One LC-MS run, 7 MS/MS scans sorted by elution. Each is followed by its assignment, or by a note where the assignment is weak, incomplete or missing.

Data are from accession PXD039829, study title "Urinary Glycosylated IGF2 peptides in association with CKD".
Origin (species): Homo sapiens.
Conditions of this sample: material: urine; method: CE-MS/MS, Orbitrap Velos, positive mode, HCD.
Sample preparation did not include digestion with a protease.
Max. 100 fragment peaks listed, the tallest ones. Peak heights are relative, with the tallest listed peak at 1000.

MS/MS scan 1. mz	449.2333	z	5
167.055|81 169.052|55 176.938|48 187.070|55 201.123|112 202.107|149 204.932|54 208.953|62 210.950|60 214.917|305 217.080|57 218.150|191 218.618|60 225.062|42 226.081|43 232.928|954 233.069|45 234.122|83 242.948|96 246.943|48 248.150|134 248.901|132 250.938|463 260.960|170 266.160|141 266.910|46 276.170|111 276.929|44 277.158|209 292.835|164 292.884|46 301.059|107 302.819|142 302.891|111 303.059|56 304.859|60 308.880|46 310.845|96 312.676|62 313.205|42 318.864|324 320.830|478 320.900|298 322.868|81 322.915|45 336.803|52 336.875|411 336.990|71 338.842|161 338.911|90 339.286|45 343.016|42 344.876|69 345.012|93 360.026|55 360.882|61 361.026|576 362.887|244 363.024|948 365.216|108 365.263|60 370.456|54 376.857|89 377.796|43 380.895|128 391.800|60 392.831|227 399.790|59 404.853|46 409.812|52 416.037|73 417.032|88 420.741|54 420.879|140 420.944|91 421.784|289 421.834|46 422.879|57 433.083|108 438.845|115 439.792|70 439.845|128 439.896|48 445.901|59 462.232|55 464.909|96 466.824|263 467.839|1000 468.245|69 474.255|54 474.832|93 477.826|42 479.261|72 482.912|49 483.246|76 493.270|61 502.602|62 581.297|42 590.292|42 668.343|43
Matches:
1. HKSEVAHRFKDLGEENFKA (prob. 90%)
Elemental formula: C99H152N30O30
Ions assigned:
m/z 218.150: y2
m/z 365.216: y3
m/z 479.261: y4
m/z 266.160: b2
m/z 581.297: b5
m/z 668.343: b11++
m/z 445.901: b11+++
m/z 502.602: b13+++
m/z 201.123: y2-NH3
m/z 462.232: y4-NH3
m/z 590.292: y5-H2O
m/z 248.150: b2-H2O

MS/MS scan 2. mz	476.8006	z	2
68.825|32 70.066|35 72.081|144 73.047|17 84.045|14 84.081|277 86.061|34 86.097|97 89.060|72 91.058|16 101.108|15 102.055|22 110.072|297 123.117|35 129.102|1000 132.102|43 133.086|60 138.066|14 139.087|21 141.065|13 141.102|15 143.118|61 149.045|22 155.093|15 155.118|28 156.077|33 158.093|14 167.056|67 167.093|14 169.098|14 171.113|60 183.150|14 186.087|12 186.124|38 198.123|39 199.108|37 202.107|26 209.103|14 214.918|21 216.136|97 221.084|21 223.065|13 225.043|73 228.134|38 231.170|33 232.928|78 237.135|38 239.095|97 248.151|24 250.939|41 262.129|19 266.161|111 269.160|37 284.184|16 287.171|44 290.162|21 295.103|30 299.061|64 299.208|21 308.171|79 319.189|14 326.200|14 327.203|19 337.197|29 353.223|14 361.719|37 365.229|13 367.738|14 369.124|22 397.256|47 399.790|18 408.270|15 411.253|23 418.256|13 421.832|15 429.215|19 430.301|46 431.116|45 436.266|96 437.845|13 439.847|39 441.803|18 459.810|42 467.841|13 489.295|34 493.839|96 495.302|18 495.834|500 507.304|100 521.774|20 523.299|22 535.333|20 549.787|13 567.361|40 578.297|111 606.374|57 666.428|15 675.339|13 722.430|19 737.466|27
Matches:
1. SKAVHKAVL (prob. 95%)
Elemental formula: C43H77N13O11
Ions assigned:
m/z 132.102: y1
m/z 231.170: y2
m/z 430.301: y4
m/z 567.361: y5
m/z 284.184: y5++
m/z 666.428: y6
m/z 737.466: y7
m/z 216.136: b2
m/z 287.171: b3
m/z 523.299: b5
m/z 326.200: b6++
m/z 722.430: b7
m/z 361.719: b7++
m/z 411.253: b8++
m/z 198.123: b2-H2O
m/z 199.108: b2-NH3
m/z 269.160: b3-H2O
m/z 495.302: a5
m/z 299.208: internal KAV
m/z 308.171: internal AVH
m/z 337.197: internal HKA
m/z 365.229: internal VHK
m/z 436.266: internal KAVH
m/z 72.081: Imm-V
m/z 84.081: Imm-K-NH3
m/z 86.097: Imm-L/I
m/z 101.108: Imm-K
m/z 110.072: Imm-H

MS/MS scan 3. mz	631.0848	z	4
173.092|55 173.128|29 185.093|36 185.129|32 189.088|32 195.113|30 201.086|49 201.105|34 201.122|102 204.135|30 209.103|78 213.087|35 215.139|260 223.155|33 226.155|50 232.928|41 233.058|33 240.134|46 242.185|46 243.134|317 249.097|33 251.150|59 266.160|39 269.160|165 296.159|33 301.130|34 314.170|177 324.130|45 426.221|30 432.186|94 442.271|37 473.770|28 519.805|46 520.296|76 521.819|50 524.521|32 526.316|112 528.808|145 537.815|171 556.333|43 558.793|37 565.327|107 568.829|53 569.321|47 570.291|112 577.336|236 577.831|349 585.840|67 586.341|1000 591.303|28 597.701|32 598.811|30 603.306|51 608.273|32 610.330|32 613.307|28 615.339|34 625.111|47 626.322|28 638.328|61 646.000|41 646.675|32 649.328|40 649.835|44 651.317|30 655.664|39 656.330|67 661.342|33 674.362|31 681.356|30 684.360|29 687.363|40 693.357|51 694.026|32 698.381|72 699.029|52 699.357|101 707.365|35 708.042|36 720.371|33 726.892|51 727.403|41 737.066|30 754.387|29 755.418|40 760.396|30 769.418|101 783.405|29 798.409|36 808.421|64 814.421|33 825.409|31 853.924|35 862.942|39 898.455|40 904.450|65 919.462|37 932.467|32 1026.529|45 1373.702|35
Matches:
1. LEALKENGGARLAEYHAKATEHL (prob. 99%)
Elemental formula: C110H177N33O35
Ions assigned:
m/z 269.160: y2
m/z 570.291: y5
m/z 698.381: y6
m/z 769.418: y7
m/z 919.462: y17++
m/z 613.307: y17+++
m/z 656.330: y18+++
m/z 699.029: y19+++
m/z 760.396: y21+++
m/z 243.134: b2
m/z 314.170: b3
m/z 726.892: b14++
m/z 808.421: b15++
m/z 251.150: y2-H2O
m/z 681.356: y6-NH3
m/z 825.409: y15-NH3++
m/z 853.924: y16-NH3++
m/z 296.159: b3-H2O
m/z 215.139: a2
m/z 699.357: y19+++ iso1

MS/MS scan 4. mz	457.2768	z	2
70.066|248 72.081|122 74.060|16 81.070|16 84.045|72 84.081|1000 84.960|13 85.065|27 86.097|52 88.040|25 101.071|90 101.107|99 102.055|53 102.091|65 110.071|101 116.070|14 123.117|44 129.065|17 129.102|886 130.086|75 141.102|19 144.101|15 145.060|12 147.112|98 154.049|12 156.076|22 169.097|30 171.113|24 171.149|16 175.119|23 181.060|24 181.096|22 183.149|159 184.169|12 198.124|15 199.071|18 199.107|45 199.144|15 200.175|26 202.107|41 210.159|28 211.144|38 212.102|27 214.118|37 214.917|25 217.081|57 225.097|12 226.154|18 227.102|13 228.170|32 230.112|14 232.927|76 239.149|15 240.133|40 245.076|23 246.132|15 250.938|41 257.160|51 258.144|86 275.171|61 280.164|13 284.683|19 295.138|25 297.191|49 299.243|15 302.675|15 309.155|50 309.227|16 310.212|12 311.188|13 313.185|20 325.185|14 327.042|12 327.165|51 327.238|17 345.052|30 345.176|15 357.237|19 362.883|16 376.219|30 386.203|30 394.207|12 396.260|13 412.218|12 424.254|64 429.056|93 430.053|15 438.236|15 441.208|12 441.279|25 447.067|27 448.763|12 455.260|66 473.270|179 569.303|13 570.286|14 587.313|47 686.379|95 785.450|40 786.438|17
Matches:
1. KVVNPTQK (prob. 99%)
Elemental formula: C40H72N12O12
Ions assigned:
m/z 147.112: y1
m/z 275.171: y2
m/z 376.219: y3
m/z 473.270: y4
m/z 587.313: y5
m/z 686.379: y6
m/z 785.450: y7
m/z 228.170: b2
m/z 327.238: b3
m/z 441.279: b4
m/z 129.102: y1-H2O
m/z 130.086: y1-NH3
m/z 257.160: y2-H2O
m/z 258.144: y2-NH3
m/z 455.260: y4-H2O
m/z 569.303: y5-H2O
m/z 570.286: y5-NH3
m/z 210.159: b2-H2O
m/z 211.144: b2-NH3
m/z 309.227: b3-H2O
m/z 310.212: b3-NH3
m/z 424.254: b4-NH3
m/z 311.188: b6-H2O++
m/z 101.107: a1
m/z 200.175: a2
m/z 299.243: a3
m/z 448.763: precursor-NH3++
m/z 309.155: internal PTQ-H2O
m/z 313.185: internal VVN
m/z 327.165: internal PTQ
m/z 412.218: internal VNPT
m/z 441.208: internal NPTQ
m/z 70.066: Imm-P
m/z 72.081: Imm-V
m/z 74.060: Imm-T
m/z 84.045: Imm-Q-NH3
m/z 84.081: Imm-K-NH3
m/z 101.071: Imm-Q

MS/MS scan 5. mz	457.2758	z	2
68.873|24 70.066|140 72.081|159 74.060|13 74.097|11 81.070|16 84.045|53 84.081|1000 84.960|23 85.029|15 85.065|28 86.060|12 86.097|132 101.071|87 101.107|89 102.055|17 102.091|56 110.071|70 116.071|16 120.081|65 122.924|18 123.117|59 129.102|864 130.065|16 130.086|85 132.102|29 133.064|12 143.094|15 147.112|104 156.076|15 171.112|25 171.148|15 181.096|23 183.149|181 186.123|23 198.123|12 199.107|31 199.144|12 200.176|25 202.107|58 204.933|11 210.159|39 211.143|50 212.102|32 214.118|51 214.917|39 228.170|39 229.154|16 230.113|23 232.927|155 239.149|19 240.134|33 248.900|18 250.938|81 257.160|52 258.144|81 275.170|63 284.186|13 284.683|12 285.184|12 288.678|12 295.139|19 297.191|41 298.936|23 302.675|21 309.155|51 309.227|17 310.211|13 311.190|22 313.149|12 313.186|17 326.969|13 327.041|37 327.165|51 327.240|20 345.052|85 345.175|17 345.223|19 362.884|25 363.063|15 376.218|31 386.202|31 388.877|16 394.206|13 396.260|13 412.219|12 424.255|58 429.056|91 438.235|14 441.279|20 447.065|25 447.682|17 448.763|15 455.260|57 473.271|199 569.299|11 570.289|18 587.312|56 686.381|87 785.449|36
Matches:
1. KVVNPTQK (prob. 99%)
Elemental formula: C40H72N12O12
Ions assigned:
m/z 147.112: y1
m/z 275.170: y2
m/z 376.218: y3
m/z 473.271: y4
m/z 587.312: y5
m/z 686.381: y6
m/z 785.449: y7
m/z 228.170: b2
m/z 327.240: b3
m/z 441.279: b4
m/z 129.102: y1-H2O
m/z 130.086: y1-NH3
m/z 257.160: y2-H2O
m/z 258.144: y2-NH3
m/z 455.260: y4-H2O
m/z 569.299: y5-H2O
m/z 570.289: y5-NH3
m/z 210.159: b2-H2O
m/z 211.143: b2-NH3
m/z 309.227: b3-H2O
m/z 310.211: b3-NH3
m/z 424.255: b4-NH3
m/z 311.190: b6-H2O++
m/z 101.107: a1
m/z 200.176: a2
m/z 448.763: precursor-NH3++
m/z 295.139: internal NPT-H2O
m/z 309.155: internal PTQ-H2O
m/z 313.149: internal NPT
m/z 313.186: internal VVN
m/z 327.165: internal PTQ
m/z 412.219: internal VNPT
m/z 70.066: Imm-P
m/z 72.081: Imm-V
m/z 74.060: Imm-T
m/z 84.045: Imm-Q-NH3
m/z 84.081: Imm-K-NH3
m/z 101.071: Imm-Q

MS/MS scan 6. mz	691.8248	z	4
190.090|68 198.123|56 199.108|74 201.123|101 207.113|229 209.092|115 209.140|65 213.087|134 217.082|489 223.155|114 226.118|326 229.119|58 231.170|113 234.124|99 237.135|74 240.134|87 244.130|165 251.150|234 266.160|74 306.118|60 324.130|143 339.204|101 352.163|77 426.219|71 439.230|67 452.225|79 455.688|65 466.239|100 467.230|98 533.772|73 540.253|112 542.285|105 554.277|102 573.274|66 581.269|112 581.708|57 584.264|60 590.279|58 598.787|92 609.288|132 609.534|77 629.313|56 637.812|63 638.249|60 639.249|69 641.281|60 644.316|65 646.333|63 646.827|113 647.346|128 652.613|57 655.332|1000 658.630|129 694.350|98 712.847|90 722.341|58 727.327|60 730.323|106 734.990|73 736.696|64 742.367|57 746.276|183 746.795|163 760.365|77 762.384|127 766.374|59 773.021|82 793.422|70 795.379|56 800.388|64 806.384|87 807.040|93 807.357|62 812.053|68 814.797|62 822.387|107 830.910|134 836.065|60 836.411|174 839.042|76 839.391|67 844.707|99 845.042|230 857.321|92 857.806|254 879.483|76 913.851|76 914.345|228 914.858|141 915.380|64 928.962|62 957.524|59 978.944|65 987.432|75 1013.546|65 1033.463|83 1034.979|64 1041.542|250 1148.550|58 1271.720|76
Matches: no confident match

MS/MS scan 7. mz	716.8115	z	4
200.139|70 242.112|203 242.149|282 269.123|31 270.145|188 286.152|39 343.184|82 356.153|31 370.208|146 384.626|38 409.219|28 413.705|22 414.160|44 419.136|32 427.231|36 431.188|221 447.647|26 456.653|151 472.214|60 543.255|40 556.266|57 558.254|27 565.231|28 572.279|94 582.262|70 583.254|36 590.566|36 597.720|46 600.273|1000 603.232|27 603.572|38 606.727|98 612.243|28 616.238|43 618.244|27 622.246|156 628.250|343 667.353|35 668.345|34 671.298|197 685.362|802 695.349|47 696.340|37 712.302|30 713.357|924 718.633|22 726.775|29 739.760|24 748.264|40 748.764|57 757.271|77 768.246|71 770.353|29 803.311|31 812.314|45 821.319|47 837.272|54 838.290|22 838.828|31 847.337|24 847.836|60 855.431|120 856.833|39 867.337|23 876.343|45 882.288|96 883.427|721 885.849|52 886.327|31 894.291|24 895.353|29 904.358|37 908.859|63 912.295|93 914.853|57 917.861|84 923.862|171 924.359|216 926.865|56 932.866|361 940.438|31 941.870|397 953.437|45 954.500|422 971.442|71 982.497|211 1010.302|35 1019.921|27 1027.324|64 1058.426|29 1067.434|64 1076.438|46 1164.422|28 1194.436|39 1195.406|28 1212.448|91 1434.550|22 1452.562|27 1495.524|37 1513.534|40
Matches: no peptide assigned